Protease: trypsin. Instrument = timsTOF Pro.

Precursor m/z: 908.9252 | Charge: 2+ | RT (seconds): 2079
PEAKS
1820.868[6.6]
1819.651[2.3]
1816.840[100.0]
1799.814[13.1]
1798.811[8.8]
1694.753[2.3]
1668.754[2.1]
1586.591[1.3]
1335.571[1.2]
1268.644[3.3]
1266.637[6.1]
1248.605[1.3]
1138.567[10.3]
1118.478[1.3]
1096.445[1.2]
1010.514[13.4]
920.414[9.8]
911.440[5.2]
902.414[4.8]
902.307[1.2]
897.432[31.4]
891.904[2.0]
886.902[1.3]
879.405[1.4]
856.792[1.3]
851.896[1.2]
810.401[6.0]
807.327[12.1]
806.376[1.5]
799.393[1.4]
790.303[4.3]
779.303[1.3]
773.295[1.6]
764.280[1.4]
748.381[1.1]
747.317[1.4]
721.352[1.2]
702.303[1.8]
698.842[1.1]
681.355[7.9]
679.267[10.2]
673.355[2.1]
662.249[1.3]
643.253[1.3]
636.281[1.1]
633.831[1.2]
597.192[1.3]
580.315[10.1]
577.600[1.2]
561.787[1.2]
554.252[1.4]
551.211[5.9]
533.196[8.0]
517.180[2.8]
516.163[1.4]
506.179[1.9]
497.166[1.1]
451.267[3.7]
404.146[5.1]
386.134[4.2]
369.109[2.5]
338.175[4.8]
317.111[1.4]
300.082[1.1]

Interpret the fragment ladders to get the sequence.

Precursor m/z 908.9252 at 2+ works out to 1815.836 Da neutral mass.

y ions read from the C-terminal end; the starting point is water plus a proton (19.018):
y? 451.267: +432.249 = a stretch that the mass alone does not identify
y? 580.315: +129.048 = E
y? 681.355: +101.040 = T
y? 810.401: +129.046 = E
y? 897.432: +87.031 = S
y? 1010.514: +113.082 = L/I
y? 1138.567: +128.053 = Q
y? 1266.637: +128.070 = Q
Beyond the last y ion, up to the whole peptide (MH+): 550.21 = a stretch that the mass alone does not identify

b ladder (N-terminus first), start = proton (1.007):
b? 317.111: +316.104 = a stretch that the mass alone does not identify
b? 404.146: +87.035 = S
b? 551.211: +147.065 = F
b? 679.267: +128.056 = Q
b? 807.327: +128.060 = Q
b? 920.414: +113.087 = L/I

Result: {316.104}SFQQLSETE{432.249}, incomplete where a mass is shown. Read L as L or I.

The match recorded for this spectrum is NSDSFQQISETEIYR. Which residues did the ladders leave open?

316.104 = NSD (calculated 316.102)
432.249 = IYR (calculated 432.249)
Whole peptide: calculated 1815.828 Da, measured 1815.836.

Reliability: 0.99
Fragment matches:
451.27,y3
580.32,y4
681.36,y5
810.40,y6
897.43,y7
1010.51,y8
1138.57,y9
1266.64,y10
633.83,y10++
851.90,y14++
317.11,b3
404.15,b4
551.21,b5
679.27,b6
807.33,b7
920.41,b8
879.41,y7-H2O
1248.61,y10-H2O
698.84,y11-NH3++
799.39,y13-H2O++
300.08,b3-NH3
386.13,b4-H2O
533.20,b5-H2O
662.25,b6-NH3
790.30,b7-NH3
902.41,b8-H2O
1118.48,b10-H2O
1816.84,parent